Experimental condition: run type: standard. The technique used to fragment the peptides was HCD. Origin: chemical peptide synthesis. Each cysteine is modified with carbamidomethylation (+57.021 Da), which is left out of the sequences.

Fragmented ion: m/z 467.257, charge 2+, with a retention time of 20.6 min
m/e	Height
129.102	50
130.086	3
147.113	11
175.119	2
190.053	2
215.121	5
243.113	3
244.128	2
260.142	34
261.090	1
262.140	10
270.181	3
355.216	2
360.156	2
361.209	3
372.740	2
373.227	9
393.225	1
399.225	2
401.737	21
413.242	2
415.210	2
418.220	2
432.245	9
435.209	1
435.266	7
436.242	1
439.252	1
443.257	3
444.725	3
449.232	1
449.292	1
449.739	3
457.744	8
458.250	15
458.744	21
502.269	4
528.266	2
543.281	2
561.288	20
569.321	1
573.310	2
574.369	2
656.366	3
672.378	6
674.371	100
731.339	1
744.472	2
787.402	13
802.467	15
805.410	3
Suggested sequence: MKLEAVDK (99%)
Molecular formula: C40H72N10O13S | Calculated mass: 932.5001 Da | Cleavages seen: 7 of 7 | Neutral mass: 932.499 Da | Order taken from the database: none
Peak labels: 147.113 = y1 | 262.140 = y2 | 361.209 = y3 | 432.245 = y4 | 561.288 = y5 | 674.371 = y6 | 802.467 = y7 | 401.737 = y7++ | 260.142 = b2 | 373.227 = b3 | 502.269 = b4 | 573.310 = b5 | 672.378 = b6 | 787.402 = b7 | 129.102 = y1-H2O | 130.086 = y1-NH3 | 244.128 = y2-H2O | 543.281 = y5-H2O | 656.366 = y6-H2O | 393.225 = y7-NH3++ | 243.113 = b2-NH3 | 355.216 = b3-H2O | 458.250 = precursor-H2O++ | 458.744 = precursor-NH3++ | 413.242 = int LEAV